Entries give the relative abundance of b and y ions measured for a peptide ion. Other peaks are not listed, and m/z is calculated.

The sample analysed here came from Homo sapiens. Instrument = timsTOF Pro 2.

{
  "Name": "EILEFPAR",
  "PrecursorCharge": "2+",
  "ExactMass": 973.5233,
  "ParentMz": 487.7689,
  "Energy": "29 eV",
  "data": [[343.2088,52,"y3"],[490.2773,100,"y4"],[619.3198,46,"y5"],[732.4039,39,"y6"],[845.4880,22,"y7"]]
}

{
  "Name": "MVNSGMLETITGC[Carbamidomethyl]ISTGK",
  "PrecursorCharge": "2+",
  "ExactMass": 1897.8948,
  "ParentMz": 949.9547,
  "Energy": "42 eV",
  "data": [[305.1819,15,"y3"],[345.1591,36,"b3"],[392.2140,58,"y4"],[432.1911,31,"b4"],[489.2126,59,"b5"],[505.2980,22,"y5"],[620.2531,68,"b6"],[665.3287,46,"y6"],[722.3502,47,"y7"],[733.3372,34,"b7"],[823.3978,69,"y8"],[862.3798,20,"b8"],[936.4819,26,"y9"],[963.4274,11,"b9"],[1037.5295,18,"y10"],[1076.5115,100,"b10"],[1166.5721,45,"y11"],[1177.5592,53,"b11"],[1234.5806,9,"b12"],[1279.6562,80,"y12"],[1394.6113,35,"b13"],[1410.6967,25,"y13"],[1467.7181,34,"y14"],[1554.7502,38,"y15"],[1668.7931,40,"y16"]]
}

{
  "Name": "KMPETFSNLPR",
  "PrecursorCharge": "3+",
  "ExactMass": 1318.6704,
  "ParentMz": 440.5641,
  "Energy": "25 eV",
  "data": [[272.1717,31,"y2"],[385.2558,90,"y3"],[486.2381,10,"b4"],[499.2987,10,"y4"],[586.3307,100,"y5"],[587.2858,65,"b5"],[733.3992,20,"y6"],[935.4291,42,"b8"]]
}

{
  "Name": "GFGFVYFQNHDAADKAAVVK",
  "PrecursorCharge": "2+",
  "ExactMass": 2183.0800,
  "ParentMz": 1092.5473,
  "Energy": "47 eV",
  "data": [[487.3239,40,"y5"],[615.4188,40,"y6"],[671.3188,38,"b6"],[1238.6488,53,"y12"],[1366.7074,36,"y13"],[1513.7758,100,"y14"]]
}

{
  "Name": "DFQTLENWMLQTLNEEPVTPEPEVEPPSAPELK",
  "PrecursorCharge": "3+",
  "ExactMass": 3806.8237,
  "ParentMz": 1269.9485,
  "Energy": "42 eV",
  "data": [[419.7371,30,"y8^2"],[484.2584,16,"y9^2"],[486.2922,17,"y4"],[492.2089,43,"b4"],[605.2930,49,"b5"],[646.8403,46,"y12^2"],[734.3356,16,"b6"],[741.4141,16,"y7"],[759.8879,45,"y14^2"],[810.4118,87,"y15^2"],[838.4669,51,"y8"],[908.4724,97,"y17^2"],[1034.4578,64,"b8"],[1094.5364,61,"y20^2"],[1151.0785,100,"y21^2"],[1165.4983,36,"b9"],[1201.6023,64,"y22^2"],[1265.6316,78,"y23^2"],[1278.5824,16,"b10"],[1292.6732,46,"y12"],[1322.1736,36,"y24^2"],[1387.6938,83,"y25^2"],[1406.6409,75,"b11"],[1507.6886,36,"b12"],[1518.7687,52,"y14"]]
}

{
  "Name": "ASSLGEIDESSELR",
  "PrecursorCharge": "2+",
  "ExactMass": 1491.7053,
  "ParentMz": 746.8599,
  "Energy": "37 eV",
  "data": [[246.1084,28,"b3"],[288.2030,23,"y2"],[359.1925,83,"b4"],[504.2776,47,"y4"],[545.2566,93,"b6"],[591.3097,48,"y5"],[720.3522,62,"y6"],[835.3792,11,"y7"],[948.4633,11,"y8"],[1077.5059,33,"y9"],[1134.5273,100,"y10"],[1334.6434,49,"y12"]]
}

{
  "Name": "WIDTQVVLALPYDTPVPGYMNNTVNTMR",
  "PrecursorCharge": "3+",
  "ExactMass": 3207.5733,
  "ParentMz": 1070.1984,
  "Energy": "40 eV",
  "data": [[407.2071,64,"y3"],[516.2453,39,"b4"],[521.2501,16,"y4"],[644.3038,34,"b5"],[699.3187,33,"y12^2"],[835.4091,23,"y7"],[842.4407,9,"b7"],[847.9031,100,"y15^2"],[905.4166,18,"y16^2"],[949.4520,18,"y8"],[955.5247,9,"b8"],[1026.5619,21,"b9"],[1035.4746,49,"y18^2"],[1080.4924,26,"y9"],[1092.0166,43,"y19^2"],[1127.5352,66,"y20^2"],[1139.6459,39,"b10"],[1184.0773,22,"y21^2"],[1397.6300,8,"y12"],[1496.6985,17,"y13"],[1593.7512,10,"y14"]]
}

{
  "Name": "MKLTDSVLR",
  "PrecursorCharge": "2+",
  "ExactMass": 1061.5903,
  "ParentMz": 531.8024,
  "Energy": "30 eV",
  "data": [[260.1427,16,"b2"],[373.2268,32,"b3"],[474.2745,38,"b4"],[474.3035,82,"y4"],[589.3304,36,"y5"],[676.3334,14,"b6"],[690.3781,83,"y6"],[803.4622,100,"y7"],[931.5571,27,"y8"]]
}

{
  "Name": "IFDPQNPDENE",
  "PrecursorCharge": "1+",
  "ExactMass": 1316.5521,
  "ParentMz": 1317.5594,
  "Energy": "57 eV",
  "data": [[376.1867,9,"b3"],[473.2395,10,"b4"],[601.2980,9,"b5"],[603.2256,54,"y5"],[715.3409,100,"b6"],[717.2686,68,"y6"],[812.3937,11,"b7"],[927.4207,46,"b8"],[942.3799,40,"y8"],[1056.4633,40,"b9"],[1057.4069,47,"y9"],[1170.5062,21,"b10"]]
}

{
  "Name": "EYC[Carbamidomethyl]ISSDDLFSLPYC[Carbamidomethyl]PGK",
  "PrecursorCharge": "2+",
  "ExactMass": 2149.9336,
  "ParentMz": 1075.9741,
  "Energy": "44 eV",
  "data": [[301.1870,74,"y3"],[453.1439,100,"b3"],[461.2177,77,"y4"],[566.2279,37,"b4"],[721.3338,89,"y6"],[834.4178,48,"y7"],[921.4499,74,"y8"],[970.3458,38,"b8"],[1068.5183,60,"y9"],[1083.4299,45,"b9"],[1181.6023,18,"y10"],[1230.4983,80,"b10"],[1430.6144,37,"b12"],[1498.6882,68,"y13"],[1585.7203,48,"y14"],[1698.8043,15,"y15"]]
}

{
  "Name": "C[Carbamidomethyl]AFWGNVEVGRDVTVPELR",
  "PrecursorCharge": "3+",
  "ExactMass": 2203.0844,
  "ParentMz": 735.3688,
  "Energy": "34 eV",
  "data": [[288.2030,89,"y2"],[379.1435,73,"b3"],[514.2984,69,"y4"],[571.3198,44,"y10^2"],[620.8541,80,"y11^2"],[622.2442,56,"b5"],[685.3754,42,"y12^2"],[714.4145,47,"y6"],[791.9310,39,"y14^2"],[796.3698,64,"b14^2"],[820.4418,83,"y15^2"],[894.4303,48,"b16^2"],[913.4814,100,"y16^2"],[928.5098,48,"y8"],[987.0156,36,"y17^2"],[1015.4937,59,"b18^2"],[1022.5342,42,"y18^2"],[1120.4880,80,"b10"]]
}

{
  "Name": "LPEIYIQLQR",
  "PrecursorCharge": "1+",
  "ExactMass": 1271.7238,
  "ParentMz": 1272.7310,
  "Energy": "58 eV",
  "data": [[340.1867,87,"b3"],[453.2708,42,"b4"],[544.3202,20,"y4"],[616.3341,18,"b5"],[657.4042,22,"y5"],[857.4767,55,"b7"],[933.5516,24,"y7"],[1098.6194,100,"b9"]]
}

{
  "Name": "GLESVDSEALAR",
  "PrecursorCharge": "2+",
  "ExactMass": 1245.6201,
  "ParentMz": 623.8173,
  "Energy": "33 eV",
  "data": [[387.1874,27,"b4"],[430.2773,75,"y4"],[486.2558,68,"b5"],[559.3198,26,"y5"],[646.3519,47,"y6"],[761.3788,72,"y7"],[860.4472,59,"y8"],[947.4792,100,"y9"],[1076.5219,50,"y10"]]
}

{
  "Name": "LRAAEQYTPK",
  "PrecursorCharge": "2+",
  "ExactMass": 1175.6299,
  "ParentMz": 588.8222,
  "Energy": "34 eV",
  "data": [[244.1656,35,"y2"],[270.1924,15,"b2"],[345.2133,100,"y3"],[412.2667,43,"b4"],[541.3093,59,"b5"],[636.3351,50,"y5"],[669.3679,79,"b6"],[832.4312,72,"b7"],[907.4520,54,"y8"],[933.4789,34,"b8"]]
}